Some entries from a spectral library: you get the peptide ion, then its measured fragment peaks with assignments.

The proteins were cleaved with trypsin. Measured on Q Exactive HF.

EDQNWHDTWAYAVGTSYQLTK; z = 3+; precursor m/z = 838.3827
• (120.081, 19)
• (129.102, 4) "y1-H2O"
• (130.065, 24)
• (130.086, 4) "y1-NH3"
• (136.075, 100) "immonium Y"
• (143.118, 12)
• (147.113, 4) "y1"
• (159.091, 28) "immonium W"
• (175.119, 12)
• (187.108, 17)
• (187.144, 17) "int LT-CO"
• (200.139, 4)
• (201.087, 5)
• (201.122, 4)
• (204.086, 5)
• (207.112, 14) "int AY-CO"
• (215.139, 4) "int LT"
• (229.118, 6)
• (235.107, 17) "int AY"
• (248.160, 12) "y2"
• (270.181, 4)
• (279.391, 4)
• (292.128, 5) "int YQ"
• (303.335, 18)
• (361.243, 7) "y3"
• (373.154, 4)
• (489.303, 4) "y4"
• (592.738, 4)
• (598.236, 4)
• (607.240, 4)
• (620.242, 4)
• (630.380, 4)
• (633.250, 5) "b10-H2O²⁺"
• (642.255, 6) "b10²⁺"
• (642.754, 6) "b10²⁺ iso1"
• (652.366, 11) "y5"
• (659.829, 13)
• (739.398, 16) "y6"
• (840.444, 15) "y7"
• (879.452, 11) "y8-H2O"
• (897.467, 67) "y8"
• (978.529, 4) "y9-H2O"
• (996.531, 27) "y9"
• (1026.390, 10) "b8"
• (1067.570, 14) "y10"
• (1184.461, 5)
• (1194.454, 5) "b9-H2O"
• (1265.484, 6) "b10-H2O"
• (1283.503, 30) "b10"
How sure: 0.99